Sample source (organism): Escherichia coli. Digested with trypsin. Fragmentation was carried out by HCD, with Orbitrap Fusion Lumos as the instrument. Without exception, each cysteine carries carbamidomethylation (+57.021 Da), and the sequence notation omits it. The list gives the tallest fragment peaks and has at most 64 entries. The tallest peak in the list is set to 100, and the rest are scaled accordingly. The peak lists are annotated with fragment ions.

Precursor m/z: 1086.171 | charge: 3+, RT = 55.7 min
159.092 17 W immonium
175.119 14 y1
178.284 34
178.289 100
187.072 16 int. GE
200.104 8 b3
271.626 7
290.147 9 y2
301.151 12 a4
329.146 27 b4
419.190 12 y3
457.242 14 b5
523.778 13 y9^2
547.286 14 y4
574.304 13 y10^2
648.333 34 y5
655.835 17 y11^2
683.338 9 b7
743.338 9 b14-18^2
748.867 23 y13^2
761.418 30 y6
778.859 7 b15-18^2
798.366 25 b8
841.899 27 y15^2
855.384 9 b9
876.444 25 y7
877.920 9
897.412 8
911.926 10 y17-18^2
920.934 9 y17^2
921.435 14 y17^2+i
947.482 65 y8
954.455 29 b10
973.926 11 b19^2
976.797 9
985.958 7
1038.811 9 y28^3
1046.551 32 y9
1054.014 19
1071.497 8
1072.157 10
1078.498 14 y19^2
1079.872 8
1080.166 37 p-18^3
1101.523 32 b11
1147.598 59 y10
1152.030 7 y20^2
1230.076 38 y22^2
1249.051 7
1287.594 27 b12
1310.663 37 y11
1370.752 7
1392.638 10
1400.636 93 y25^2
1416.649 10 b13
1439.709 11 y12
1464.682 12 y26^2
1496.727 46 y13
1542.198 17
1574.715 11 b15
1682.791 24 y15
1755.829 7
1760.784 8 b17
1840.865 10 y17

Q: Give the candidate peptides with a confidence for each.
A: AAGEKPEN[+0.9840]GVFWESAGEGEYTVADITKEDR
Confidence in the match: 99%